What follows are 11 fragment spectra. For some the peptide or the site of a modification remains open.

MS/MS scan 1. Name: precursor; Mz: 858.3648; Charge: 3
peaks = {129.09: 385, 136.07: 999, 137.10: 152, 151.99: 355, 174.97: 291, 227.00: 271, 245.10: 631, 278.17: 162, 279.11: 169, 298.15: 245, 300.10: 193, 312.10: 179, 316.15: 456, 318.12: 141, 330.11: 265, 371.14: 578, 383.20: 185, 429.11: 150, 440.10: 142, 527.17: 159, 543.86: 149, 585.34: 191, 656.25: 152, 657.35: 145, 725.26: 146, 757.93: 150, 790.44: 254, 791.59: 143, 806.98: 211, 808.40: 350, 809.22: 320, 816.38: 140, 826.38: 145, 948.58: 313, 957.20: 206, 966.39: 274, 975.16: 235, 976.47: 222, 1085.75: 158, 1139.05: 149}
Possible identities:
- EDALDDSVSSSSVHAS(+79.97)PLASS(+79.97)PVR | 40%
- EDALDDSVS(+79.97)SSSVHASPLASS(+79.97)PVR | 10%
- EDALDDSVSSSS(+79.97)VHASPLASS(+79.97)PVR | 10%
- EDALDDSVSS(+79.97)SSVHASPLASS(+79.97)PVR | 10%
- other | 30%
Same sequence; the site is what is uncertain.
Interpreted peaks (top candidate):
m/z 174.97: y(1)
m/z 227.00: b(2)-H2O
m/z 245.10: b(2)
m/z 298.15: b(3)-H2O
m/z 316.15: b(3)
m/z 330.11: b(6)²⁺
m/z 371.14: y(3)
m/z 429.11: b(4)
m/z 440.10: y(4)-H3PO4
m/z 527.17: y(5)-H3PO4
m/z 725.26: y(13)-H2O²⁺
m/z 808.40: y(8)-H3PO4
m/z 975.16: b(19)²⁺

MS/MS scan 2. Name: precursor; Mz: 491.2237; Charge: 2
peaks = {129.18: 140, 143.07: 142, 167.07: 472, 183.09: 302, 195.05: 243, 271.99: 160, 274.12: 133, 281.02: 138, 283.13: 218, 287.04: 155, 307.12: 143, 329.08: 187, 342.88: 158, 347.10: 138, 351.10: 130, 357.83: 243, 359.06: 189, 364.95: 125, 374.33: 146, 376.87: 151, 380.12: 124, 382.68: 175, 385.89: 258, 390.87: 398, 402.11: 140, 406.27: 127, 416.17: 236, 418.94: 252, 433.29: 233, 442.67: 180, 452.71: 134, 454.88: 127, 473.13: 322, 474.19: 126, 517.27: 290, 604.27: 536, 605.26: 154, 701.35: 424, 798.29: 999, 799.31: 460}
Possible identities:
- LS(+79.97)PSTSGPR | 99%
Theoretical neutral mass: 980.4328 Da
Precursor mass error: +0.0 ppm
Interpreted peaks:
m/z 183.09: b(2)-H3PO4
m/z 271.99: y(2)
m/z 281.02: b(2)
m/z 329.08: y(3)
m/z 351.10: y(7)²⁺
m/z 385.89: y(8)-H3PO4²⁺
m/z 416.17: y(4)
m/z 517.27: y(5)
m/z 604.27: y(6)
m/z 605.26: y(6) M+1
m/z 701.35: y(7)

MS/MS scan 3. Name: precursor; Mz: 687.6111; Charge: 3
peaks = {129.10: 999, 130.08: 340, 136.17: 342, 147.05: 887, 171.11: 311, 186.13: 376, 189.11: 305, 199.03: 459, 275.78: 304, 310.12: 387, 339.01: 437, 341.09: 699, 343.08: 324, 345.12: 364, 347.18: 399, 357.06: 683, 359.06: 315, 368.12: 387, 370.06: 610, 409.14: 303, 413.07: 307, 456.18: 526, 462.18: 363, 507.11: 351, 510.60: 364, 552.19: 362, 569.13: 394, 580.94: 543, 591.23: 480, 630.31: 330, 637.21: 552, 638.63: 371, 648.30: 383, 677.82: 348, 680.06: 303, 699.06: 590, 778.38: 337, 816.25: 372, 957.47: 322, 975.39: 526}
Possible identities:
- ESEDNDLGKES(+79.97)EGEDSLK | 98%
Theoretical neutral mass: 2059.8107 Da
Precursor mass error: +0.4 ppm
Interpreted peaks:
m/z 129.10: y(1)-H2O
m/z 147.05: y(1)
m/z 189.11: a(2)
m/z 199.03: b(2)-H2O
m/z 347.18: y(3)
m/z 462.18: y(4)
m/z 591.23: y(5)
m/z 648.30: y(6)

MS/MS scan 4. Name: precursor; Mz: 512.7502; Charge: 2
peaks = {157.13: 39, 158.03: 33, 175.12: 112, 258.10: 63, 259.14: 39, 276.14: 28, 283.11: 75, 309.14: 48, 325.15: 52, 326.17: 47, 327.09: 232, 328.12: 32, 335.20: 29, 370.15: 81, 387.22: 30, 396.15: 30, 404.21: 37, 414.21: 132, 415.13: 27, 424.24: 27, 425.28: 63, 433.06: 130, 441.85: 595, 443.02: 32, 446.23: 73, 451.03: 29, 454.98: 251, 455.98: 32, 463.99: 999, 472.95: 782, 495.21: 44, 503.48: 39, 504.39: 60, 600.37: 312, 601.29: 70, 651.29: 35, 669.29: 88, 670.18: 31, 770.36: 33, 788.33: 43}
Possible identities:
- RTS(+79.97)PVQTR | 98%
Theoretical neutral mass: 1023.4863 Da
Precursor mass error: -0.4 ppm
Interpreted peaks:
m/z 157.13: y(1)-H2O
m/z 175.12: y(1)
m/z 276.14: y(2)
m/z 327.09: b(3)-H3PO4
m/z 387.22: y(3)-NH3
m/z 404.21: y(3)
m/z 424.24: b(4)-H3PO4
m/z 425.28: b(3)
m/z 463.99: p-H3PO4²⁺
m/z 600.37: y(5)
m/z 601.29: y(5) M+1
m/z 651.29: b(6)-H3PO4
m/z 669.29: y(6)-H3PO4
m/z 670.18: y(6)-H3PO4 M+1
m/z 770.36: y(7)-H3PO4

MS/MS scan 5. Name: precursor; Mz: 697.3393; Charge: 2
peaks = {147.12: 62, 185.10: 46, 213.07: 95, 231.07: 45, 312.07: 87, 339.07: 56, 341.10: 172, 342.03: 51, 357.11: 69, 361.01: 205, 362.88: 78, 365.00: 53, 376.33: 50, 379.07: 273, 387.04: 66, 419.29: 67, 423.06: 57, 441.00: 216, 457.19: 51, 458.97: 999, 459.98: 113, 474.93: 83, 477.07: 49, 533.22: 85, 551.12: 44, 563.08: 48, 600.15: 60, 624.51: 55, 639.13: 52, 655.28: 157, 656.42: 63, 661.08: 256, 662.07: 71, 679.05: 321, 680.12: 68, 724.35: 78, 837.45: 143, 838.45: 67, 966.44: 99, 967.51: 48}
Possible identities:
- ETVELS(+79.97)PTGRPK | 98%
Theoretical neutral mass: 1392.6650 Da
Precursor mass error: -0.7 ppm
Interpreted peaks:
m/z 147.12: y(1)
m/z 213.07: b(2)-H2O
m/z 231.07: b(2)
m/z 312.07: b(3)-H2O
m/z 419.29: y(8)-H3PO4²⁺
m/z 441.00: b(4)-H2O
m/z 457.19: y(4)
m/z 458.97: b(4)
m/z 459.98: b(4) M+1
m/z 533.22: y(10)-H3PO4²⁺ or y(9)²⁺
m/z 655.28: y(6)
m/z 656.42: y(6) M+1
m/z 724.35: y(7)-H3PO4
m/z 837.45: y(8)-H3PO4
m/z 838.45: y(8)-H3PO4 M+1
m/z 966.44: y(9)-H3PO4
m/z 967.51: y(9)-H3PO4 M+1

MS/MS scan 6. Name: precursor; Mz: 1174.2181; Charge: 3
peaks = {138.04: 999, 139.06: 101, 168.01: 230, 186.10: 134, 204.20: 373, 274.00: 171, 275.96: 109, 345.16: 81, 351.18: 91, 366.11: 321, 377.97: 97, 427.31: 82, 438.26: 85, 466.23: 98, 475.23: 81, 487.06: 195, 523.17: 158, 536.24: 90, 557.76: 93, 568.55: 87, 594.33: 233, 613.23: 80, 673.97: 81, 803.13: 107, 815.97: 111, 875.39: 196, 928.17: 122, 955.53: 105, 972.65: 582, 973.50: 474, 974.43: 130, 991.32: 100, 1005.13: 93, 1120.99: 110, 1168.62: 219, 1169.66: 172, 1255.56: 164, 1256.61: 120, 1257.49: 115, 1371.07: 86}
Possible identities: unknown

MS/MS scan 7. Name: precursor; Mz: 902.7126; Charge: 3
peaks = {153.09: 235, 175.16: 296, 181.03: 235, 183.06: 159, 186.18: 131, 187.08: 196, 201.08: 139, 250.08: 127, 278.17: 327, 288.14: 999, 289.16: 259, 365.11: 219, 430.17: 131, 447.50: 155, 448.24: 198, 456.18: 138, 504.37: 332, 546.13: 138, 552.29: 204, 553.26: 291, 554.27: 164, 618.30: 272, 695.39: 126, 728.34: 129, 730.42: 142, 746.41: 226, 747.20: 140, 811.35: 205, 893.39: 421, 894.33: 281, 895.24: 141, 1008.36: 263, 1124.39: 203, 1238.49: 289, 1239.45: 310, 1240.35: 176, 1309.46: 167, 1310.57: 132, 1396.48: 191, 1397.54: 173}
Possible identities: no confident match

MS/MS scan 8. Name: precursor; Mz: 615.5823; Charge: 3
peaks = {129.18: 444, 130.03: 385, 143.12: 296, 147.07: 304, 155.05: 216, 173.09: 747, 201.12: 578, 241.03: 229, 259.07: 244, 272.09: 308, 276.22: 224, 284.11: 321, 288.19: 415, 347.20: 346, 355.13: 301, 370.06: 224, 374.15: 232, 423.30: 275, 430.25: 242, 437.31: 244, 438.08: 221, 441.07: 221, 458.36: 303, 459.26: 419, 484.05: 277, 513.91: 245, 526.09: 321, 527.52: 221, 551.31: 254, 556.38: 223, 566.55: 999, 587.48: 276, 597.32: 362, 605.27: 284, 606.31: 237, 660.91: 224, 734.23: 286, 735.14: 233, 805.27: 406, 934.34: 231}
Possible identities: none found

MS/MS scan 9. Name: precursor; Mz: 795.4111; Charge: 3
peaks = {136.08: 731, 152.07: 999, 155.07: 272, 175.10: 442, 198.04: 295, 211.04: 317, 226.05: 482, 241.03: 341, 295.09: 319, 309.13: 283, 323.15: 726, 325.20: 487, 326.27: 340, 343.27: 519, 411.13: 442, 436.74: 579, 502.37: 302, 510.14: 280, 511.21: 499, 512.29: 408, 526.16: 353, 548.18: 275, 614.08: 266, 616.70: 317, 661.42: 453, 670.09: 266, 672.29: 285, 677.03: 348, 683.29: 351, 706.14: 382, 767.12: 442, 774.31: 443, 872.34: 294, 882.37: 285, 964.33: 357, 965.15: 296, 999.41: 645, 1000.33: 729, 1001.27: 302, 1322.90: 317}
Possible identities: unassigned

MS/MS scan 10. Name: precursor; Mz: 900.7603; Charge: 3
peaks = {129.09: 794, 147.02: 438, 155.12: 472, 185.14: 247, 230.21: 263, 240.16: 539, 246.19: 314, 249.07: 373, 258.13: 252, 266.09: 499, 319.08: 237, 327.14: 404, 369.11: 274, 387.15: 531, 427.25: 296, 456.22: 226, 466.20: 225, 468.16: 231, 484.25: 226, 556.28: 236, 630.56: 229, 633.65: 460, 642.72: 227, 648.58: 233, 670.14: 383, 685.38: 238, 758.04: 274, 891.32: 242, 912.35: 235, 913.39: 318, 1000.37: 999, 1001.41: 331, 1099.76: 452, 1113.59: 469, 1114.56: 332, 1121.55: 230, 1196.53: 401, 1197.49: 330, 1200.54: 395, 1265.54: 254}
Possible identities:
- EKEPTKPLES(+79.97)PTSPVSNETTSSFK | 40%
- EKEPTKPLESPTS(+79.97)PVSNETTSSFK | 35%
- EKEPT(+79.97)KPLESPTSPVSNETTSSFK | 15%
Same sequence; the site is what is uncertain.
Interpreted peaks (top candidate):
m/z 129.09: y(1)-H2O
m/z 147.02: y(1)
m/z 230.21: a(2)
m/z 258.13: b(2)
m/z 369.11: b(3)-H2O
m/z 387.15: b(3)
m/z 456.22: a(4)
m/z 466.20: b(4)-H2O
m/z 468.16: y(4)
m/z 484.25: b(4)
m/z 642.72: y(12)²⁺
m/z 670.14: y(6)
m/z 685.38: a(6)
m/z 913.39: y(8)
m/z 1000.37: y(9)
m/z 1001.41: y(9) M+1
m/z 1121.55: b(10)-H3PO4
m/z 1196.53: y(11)
m/z 1197.49: y(11) M+1
m/z 1265.54: y(12)-H2O

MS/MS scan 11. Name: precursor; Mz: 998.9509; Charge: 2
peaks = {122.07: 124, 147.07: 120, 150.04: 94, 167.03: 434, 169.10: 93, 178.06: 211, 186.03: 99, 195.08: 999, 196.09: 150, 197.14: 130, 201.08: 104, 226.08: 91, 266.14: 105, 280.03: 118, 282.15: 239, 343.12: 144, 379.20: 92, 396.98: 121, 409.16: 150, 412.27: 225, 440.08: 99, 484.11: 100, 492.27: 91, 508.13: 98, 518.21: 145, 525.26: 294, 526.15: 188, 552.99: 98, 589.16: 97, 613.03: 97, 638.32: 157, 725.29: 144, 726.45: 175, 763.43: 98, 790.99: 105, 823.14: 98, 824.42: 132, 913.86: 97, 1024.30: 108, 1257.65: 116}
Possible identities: no confident match

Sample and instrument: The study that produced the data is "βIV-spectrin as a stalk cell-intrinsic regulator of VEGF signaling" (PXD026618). The sample originates from Mus musculus. Spectra from Orbitrap Fusion Lumos. The fragment scans are low resolution (about ±0.5 m/z).